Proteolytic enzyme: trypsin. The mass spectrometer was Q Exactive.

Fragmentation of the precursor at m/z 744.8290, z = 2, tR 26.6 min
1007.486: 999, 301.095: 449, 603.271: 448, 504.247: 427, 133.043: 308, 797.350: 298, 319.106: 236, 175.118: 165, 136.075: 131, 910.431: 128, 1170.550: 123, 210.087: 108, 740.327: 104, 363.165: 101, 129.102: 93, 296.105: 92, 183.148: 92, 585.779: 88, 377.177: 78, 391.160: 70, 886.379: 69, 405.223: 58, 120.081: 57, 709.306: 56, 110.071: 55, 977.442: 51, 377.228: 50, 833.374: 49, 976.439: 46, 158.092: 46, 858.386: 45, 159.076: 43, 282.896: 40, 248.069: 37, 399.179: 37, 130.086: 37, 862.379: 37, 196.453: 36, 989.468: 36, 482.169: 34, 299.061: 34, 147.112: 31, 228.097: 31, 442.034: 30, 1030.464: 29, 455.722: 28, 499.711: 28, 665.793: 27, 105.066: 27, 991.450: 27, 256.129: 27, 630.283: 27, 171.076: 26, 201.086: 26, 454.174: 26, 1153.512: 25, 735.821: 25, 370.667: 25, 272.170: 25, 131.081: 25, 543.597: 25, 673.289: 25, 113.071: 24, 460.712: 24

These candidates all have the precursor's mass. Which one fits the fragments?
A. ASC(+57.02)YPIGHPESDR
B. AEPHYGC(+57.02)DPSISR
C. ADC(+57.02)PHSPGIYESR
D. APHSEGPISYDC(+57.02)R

Best fit: A
b and y ions matched: 19 for A, 3 for B, 2 for C and 2 for D.

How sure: confident
Marked peaks: 110.071 [immonium H]; 131.081 [a2]; 133.043 [immonium C(cam)]; 136.075 [immonium Y]; 158.092 [y1-NH3]; 159.076 [b2]; 175.118 [y1]; 248.069 [internal SC(+57.02)]; 301.095 [b3-H2O]; 319.106 [b3]; 370.667 [y6(2+)]; 377.177 [y3]; 399.179 [y7(2+)]; 405.223 [internal PIGH]; 454.174 [a4]; 455.722 [y8(2+)]; 482.169 [b4]; 504.247 [y9(2+)]; 585.779 [y10(2+)]; 603.271 [y5]; 665.793 [y11(2+)]; 709.306 [y12(2+)]; 735.821 [precursor-H2O(2+)]; 740.327 [y6]; 797.350 [y7]; 858.386 [a8]; 886.379 [b8]; 910.431 [y8]; 989.468 [y9-H2O]; 1007.486 [y9]; 1170.550 [y10]